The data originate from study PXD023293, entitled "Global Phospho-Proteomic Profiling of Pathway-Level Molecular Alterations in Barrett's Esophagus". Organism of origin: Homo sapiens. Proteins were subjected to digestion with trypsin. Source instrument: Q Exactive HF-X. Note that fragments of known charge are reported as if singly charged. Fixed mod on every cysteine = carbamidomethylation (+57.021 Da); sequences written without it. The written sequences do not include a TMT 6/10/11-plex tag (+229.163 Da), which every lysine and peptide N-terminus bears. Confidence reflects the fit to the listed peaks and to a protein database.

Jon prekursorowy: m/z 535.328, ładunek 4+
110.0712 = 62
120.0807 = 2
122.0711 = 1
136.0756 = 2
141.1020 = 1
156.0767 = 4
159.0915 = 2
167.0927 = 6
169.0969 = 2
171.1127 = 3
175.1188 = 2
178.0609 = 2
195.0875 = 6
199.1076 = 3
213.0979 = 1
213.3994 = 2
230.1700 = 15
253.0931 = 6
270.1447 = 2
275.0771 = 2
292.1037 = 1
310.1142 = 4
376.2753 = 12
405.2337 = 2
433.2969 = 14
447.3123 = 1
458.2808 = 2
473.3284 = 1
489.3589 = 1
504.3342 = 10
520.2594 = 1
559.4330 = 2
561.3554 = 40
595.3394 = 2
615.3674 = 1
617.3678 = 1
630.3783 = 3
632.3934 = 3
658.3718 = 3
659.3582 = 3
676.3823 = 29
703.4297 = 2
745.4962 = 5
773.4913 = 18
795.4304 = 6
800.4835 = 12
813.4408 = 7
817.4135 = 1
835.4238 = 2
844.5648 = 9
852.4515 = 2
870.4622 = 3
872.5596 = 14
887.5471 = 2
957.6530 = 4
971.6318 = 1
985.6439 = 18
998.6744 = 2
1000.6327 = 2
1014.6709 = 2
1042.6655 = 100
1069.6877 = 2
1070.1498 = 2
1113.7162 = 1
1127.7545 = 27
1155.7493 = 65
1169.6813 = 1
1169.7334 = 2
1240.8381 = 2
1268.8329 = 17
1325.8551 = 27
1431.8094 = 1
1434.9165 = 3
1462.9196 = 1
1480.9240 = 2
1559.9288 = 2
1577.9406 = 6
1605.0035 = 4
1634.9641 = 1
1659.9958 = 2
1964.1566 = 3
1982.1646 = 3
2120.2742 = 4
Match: KGEVLGLLGHN[+0.9840]GAGK, uncertain; KGEVIGLLGHN[+0.9840]GAGK, uncertain
The sequence fits with Ile and with Leu.
Annotated peaks (first sequence):
b6 1042.6655
b7 1155.7493
imm H 110.0712
y4 561.3554
y5 676.3823
b9 1325.8551
a7 1127.7545
b5 985.6439
b3 773.4913
b8 1268.8329
cleaved tag 230.1700
b4 872.5596
y2 433.2969
y1 376.2753
y3 504.3342
a4 844.5648
y6 813.4408
int. GH-CO 167.0927
int. GH 195.0875
int. HN[+0.9840] 253.0931
b11 1577.9406
a3 745.4962
int. GHN[+0.9840] 310.1142
a5 957.6530
y5-NH3 659.3582
y7 870.4622
a10 1434.9165
int. LG 171.1127
a8 1240.8381
a6 1014.6709
a1 559.4330
b11-H2O 1559.9288
b12 1634.9641
b10 1462.9196